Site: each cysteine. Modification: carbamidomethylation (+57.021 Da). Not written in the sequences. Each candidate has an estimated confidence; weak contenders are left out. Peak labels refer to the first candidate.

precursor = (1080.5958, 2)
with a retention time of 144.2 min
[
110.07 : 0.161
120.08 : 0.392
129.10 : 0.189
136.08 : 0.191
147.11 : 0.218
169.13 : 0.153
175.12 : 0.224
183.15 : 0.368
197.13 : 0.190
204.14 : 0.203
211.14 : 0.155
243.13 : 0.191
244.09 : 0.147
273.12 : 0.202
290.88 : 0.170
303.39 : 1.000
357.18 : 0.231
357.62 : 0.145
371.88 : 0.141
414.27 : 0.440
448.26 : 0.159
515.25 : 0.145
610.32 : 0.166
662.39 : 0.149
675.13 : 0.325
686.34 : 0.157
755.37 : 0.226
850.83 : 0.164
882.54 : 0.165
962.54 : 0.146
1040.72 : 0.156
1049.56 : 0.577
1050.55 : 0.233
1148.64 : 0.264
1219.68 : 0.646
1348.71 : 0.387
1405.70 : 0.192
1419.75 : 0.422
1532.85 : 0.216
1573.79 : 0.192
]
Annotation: {"1219.68": "y12", "1049.56": "y10", "1419.75": "y14", "1348.71": "y13", "1148.64": "y11", "357.18": "internal NLE", "147.11": "y1", "1532.85": "y15", "273.12": "b3", "129.10": "y1-H2O", "610.32": "b6-H2O", "448.26": "y4", "662.39": "y6", "962.54": "y9", "515.25": "b5"}
Peptide candidates: {"GTNLELLAEAVSTQATLMGLK": "90%"}
Molecular formula: C93H162N24O32S
Backbone bonds with an ion: 12 of 20
Protein: RE37995p (mIF2, Q8MS23)
Organism: Drosophila melanogaster
Observed mass: 2159.177 Da

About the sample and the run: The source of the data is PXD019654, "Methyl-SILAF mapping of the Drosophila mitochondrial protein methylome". Sample source (organism): Drosophila melanogaster. Digestion of the proteins employed trypsin. Precursors were fragmented using HCD.